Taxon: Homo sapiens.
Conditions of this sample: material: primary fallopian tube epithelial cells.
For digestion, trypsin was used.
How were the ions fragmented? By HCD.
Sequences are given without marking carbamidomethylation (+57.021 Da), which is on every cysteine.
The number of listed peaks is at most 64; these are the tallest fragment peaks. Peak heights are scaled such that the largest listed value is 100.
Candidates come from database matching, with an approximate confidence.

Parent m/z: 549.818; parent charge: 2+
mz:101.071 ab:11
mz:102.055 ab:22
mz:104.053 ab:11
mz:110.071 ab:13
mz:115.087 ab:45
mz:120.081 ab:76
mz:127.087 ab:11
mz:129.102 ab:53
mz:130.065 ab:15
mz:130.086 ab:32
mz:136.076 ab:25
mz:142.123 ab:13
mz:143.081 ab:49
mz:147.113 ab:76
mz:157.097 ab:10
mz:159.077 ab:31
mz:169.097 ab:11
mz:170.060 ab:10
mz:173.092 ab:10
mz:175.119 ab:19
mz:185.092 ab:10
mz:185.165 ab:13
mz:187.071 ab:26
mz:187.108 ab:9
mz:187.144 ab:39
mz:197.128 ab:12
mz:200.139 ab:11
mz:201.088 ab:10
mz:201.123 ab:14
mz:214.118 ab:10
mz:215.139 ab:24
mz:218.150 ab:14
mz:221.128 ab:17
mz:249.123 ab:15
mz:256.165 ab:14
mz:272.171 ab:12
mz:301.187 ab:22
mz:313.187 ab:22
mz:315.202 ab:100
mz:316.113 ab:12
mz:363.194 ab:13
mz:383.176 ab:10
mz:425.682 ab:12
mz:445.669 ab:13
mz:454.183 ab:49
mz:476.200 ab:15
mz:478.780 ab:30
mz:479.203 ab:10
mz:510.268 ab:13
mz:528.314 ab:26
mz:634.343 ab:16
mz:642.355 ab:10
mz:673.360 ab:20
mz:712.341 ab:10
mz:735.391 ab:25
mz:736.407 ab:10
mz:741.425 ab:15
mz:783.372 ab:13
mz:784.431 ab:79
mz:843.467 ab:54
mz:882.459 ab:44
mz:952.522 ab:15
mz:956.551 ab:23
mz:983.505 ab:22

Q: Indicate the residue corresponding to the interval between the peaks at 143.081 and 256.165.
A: The step is 113.084; leucine or isoleucine (L/I) has residue mass 113.084 and matches it.

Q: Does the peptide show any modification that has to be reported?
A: Yes - carbamylation on the N-terminus.

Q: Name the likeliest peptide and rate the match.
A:
* [+43.0058]-VLGLSRDPAK (0.99)

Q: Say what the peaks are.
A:
y(1): 147.11
y(2): 218.15
y(3): 315.20
y(6): 673.36
y(8): 843.47
y(9): 956.55
y(9)^2: 478.78
b(1): 143.08
b(2): 256.17
b(3): 313.19
b(7): 784.43
b(9): 952.52
y(1)-18: 129.10
y(1)-17: 130.09
y(2)-18: 200.14
y(2)-17: 201.12
a(1): 115.09

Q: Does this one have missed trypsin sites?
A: 1 missed, following R6.

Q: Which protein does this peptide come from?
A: Sodium/hydrogen exchanger 1 (SLC9A1, P19634), residues 741 to 750.